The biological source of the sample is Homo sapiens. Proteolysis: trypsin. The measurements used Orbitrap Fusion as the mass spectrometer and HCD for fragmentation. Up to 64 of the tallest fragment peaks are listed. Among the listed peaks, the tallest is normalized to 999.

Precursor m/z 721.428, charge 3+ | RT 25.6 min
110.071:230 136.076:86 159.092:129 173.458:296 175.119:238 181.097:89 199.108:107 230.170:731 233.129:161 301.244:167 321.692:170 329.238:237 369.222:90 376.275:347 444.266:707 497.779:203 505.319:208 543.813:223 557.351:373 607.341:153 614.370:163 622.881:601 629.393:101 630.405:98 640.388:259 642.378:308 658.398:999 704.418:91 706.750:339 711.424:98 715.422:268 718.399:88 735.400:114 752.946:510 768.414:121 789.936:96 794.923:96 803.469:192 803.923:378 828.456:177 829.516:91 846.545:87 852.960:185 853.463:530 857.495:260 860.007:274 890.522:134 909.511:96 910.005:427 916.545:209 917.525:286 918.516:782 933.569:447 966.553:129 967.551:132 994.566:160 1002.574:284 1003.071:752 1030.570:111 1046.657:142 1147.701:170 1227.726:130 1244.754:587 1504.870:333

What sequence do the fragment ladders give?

In neutral form, the 3+ precursor at m/z 721.428 has a mass of 2161.262 Da.

y ions in order from the C-terminus, measured from water plus a proton (19.018):
y1 175.119: +156.101 = R
y(n) 846.545: +671.426 = a stretch that the mass alone does not identify
y(n) 933.569: +87.024 = S
y(n) 1046.657: +113.088 = L/I
y(n) 1147.701: +101.044 = T
y(n) 1244.754: +97.053 = P
y(n) 1504.870: +260.116 = tentatively L/I + M(+15.99), or P + Y, order unknown
Gap between the last y ion and the whole peptide (MH+): 657.40 = a stretch that the mass alone does not identify

Reading the b ions from the N-terminus, with a proton (1.007) as the start:
b1 329.238: +328.231 = V with the terminal +229.16
b2 444.266: +115.028 = D
b3 557.351: +113.085 = L/I
b4 658.398: +101.047 = T
b6 918.516: +260.118 = tentatively L/I + M(+15.99), or P + Y, order unknown

Partial sequence: (+229.16)-VDLT[260.118 Da]PTLS[671.426 Da]R. L is written for L/I.

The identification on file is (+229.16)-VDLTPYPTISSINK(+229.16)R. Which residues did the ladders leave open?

- PY: calculated 260.116, observed 260.118
- SINK(+229.16): calculated 671.417, observed 671.426
The whole peptide comes to 2161.251 Da, against 2161.262 measured.

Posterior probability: 99%
Peaks accounted for: 136.076 = immonium Y, 175.119 = y1+, 181.097 = internal-TP-H2O, 199.108 = internal-TP, 230.170 = intact tag, 301.244 = a1+, 329.238 = b1+, 444.266 = b2+, 557.351 = b3+, 614.370 = y9-NH3++, 622.881 = y9++, 629.393 = y3-NH3+, 630.405 = a4+, 640.388 = b4-H2O+, 658.398 = b4+, 704.418 = y10++, 715.422 = prec-H2O+++, 752.946 = y11++, 803.469 = y12++, 829.516 = y5-NH3+, 846.545 = y5+, 860.007 = y13++, 890.522 = a6+, 916.545 = y6-NH3+, 917.525 = y14++, 918.516 = b6+, 933.569 = y6+, 1046.657 = y7+, 1147.701 = y8+, 1227.726 = y9-NH3+, 1244.754 = y9+, 1504.870 = y11+